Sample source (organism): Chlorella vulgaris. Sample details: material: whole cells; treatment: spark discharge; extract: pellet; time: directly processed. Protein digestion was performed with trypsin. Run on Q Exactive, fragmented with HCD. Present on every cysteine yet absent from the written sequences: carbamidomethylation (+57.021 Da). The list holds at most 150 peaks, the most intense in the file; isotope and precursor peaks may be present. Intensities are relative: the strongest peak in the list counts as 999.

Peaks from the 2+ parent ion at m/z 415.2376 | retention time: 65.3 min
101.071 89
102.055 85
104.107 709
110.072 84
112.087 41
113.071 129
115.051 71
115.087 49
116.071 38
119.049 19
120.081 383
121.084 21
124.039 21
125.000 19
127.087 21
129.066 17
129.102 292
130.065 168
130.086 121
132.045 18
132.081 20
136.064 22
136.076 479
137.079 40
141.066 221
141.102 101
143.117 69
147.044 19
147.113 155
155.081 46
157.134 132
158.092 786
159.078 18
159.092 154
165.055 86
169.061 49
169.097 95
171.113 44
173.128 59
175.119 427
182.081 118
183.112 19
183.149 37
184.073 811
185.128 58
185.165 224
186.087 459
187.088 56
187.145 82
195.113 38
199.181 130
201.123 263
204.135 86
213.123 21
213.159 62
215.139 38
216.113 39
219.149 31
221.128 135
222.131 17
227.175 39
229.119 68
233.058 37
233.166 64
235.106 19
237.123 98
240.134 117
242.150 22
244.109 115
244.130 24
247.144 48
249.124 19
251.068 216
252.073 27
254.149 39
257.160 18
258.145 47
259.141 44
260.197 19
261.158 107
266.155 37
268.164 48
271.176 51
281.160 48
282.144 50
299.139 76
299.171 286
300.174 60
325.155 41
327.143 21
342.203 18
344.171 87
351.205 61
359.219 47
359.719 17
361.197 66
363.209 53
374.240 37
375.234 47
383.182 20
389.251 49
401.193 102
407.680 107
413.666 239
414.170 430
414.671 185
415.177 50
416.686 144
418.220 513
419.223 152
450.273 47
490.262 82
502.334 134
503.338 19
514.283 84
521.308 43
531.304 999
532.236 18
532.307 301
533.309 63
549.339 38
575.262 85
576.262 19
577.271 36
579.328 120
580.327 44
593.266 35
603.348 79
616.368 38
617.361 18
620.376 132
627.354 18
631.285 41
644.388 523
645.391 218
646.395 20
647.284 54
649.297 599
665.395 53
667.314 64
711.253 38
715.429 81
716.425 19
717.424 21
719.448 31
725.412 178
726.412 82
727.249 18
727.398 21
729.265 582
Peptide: NAIIGWR
How sure: very high
Molecular formula: C38H60N12O9
Calculated mass: 828.4606 Da
Mass error: +0.0 ppm
Matched intensity: 32%
Bond coverage: 6 of 6
Taxon: Chlorella vulgaris
Measured neutral mass: 828.461 Da
Order not shown by the fragments: none
Peak annotations: y1 at 175.119 | y2 at 361.197 | y3 at 418.220 | y4 at 531.304 | y4++ at 266.155 | y5 at 644.388 | y6 at 715.429 | b2 at 186.087 | b3 at 299.171 | y2-NH3 at 344.171 | y3-NH3 at 401.193 | b2-NH3 at 169.061 | b3-H2O at 281.160 | b3-NH3 at 282.144 | a2 at 158.092 | a3 at 271.176 | imm(R-NH3) at 112.087 | imm(W) at 159.092 | b2 M+1 at 187.088 | b3 M+1 at 300.174 | y3 M+1 at 419.223 | y4 M+1 at 532.307 | y4 M+2 at 533.309 | y5 M+1 at 645.391 | y5 M+2 at 646.395